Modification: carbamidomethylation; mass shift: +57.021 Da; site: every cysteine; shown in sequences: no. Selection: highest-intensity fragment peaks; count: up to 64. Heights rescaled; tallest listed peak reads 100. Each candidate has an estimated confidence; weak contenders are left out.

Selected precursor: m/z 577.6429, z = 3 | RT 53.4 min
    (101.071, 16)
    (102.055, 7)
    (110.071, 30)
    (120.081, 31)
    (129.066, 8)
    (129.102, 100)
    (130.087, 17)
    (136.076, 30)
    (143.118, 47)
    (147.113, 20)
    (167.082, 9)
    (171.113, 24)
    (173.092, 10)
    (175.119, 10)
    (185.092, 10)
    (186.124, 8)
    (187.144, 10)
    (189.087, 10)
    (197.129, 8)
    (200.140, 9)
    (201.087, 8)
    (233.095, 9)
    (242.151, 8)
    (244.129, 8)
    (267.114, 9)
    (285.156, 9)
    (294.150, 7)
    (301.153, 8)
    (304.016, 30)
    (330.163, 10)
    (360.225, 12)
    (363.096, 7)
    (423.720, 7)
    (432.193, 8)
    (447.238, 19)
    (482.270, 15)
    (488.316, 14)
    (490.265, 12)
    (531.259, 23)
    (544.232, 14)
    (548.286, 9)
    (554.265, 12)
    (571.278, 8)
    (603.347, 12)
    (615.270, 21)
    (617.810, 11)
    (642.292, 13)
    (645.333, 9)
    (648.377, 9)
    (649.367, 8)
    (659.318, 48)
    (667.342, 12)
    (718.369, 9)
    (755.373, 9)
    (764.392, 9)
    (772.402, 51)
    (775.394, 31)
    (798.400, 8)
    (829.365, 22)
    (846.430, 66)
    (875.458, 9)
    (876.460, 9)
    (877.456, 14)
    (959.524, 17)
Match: VGQIVLEGHINHCVR, confident
Modified residues: only the fixed ones
Elemental formula: C74H123N25O21S
Theoretical neutral mass: 1729.9046 Da
Precursor mass error: +1.3 ppm
Explained intensity: 20%
Bond coverage: 6 of 14
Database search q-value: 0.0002
From protein: Metal-sensitive transcriptional repressor (HCBAA847_0433, A0AAI8QGF0)
Organism: Helicobacter cinaedi
Observed mass: 1729.907 Da
Residues the ladder does not order: V1-Q3, L6-H9, I10-N11, H12-V14
Marked peaks: Q immonium = 101.071; E immonium = 102.055; H immonium = 110.071; a2+ = 129.102; y1+ = 175.119; b3+ = 285.156; y4+ = 571.278; y10++ = 617.810; y11++ = 667.342; y6+ = 798.400

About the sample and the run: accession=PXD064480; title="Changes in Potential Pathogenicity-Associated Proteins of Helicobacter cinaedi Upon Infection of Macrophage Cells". Sample: Helicobacter cinaedi CCUG 18818 = ATCC BAA-847. The sample: strain: ATCC BAA-847. Cleaved with trypsin. MS used: Q Exactive HF.